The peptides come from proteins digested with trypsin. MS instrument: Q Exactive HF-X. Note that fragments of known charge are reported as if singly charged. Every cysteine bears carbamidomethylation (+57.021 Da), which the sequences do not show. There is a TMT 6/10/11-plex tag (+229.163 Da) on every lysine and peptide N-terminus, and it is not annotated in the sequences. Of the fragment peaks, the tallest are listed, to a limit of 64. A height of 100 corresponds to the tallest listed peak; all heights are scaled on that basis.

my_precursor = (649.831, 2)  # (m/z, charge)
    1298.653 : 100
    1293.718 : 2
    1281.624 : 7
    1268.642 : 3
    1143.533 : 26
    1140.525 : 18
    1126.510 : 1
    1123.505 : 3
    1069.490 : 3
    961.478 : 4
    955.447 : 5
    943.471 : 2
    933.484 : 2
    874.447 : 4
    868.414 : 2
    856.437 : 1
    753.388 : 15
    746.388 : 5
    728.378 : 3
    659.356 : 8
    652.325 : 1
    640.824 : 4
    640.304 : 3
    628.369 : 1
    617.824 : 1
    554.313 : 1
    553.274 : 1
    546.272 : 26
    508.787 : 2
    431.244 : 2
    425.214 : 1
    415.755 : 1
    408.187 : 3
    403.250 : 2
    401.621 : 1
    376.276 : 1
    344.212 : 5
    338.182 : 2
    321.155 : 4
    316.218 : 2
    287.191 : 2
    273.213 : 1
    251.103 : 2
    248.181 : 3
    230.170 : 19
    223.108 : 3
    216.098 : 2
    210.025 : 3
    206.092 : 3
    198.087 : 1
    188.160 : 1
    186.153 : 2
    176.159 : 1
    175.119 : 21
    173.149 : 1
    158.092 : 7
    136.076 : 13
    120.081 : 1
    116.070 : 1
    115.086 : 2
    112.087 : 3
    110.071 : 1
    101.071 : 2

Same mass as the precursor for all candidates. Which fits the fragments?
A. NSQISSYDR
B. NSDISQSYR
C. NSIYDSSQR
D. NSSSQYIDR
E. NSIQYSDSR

B, which is NSDISQSYR. Matched b and y ions stand at 5 for A, 15 for B, 5 for C, 5 for D and 5 for E.

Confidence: 0.99
Assignments:
p: 1298.653
b3: 546.272
y1: 175.119
whole tag: 230.170
y6: 753.388
Y immonium: 136.076
b4: 659.356
y1-NH3: 158.092
b5: 746.388
b1: 344.212
y8: 955.447
p-H2O^2: 640.824
y2-NH3: 321.155
b7: 961.478
b6: 874.447
R-NH3 immonium: 112.087
y5: 640.304
b5-H2O: 728.378
y3-NH3: 408.187
a1: 316.218
Q immonium: 101.071
y2: 338.182
b7-H2O: 943.471
a2: 403.250
b2: 431.244
y7: 868.414
a7: 933.484
y3: 425.214
b6-H2O: 856.437
y4: 553.274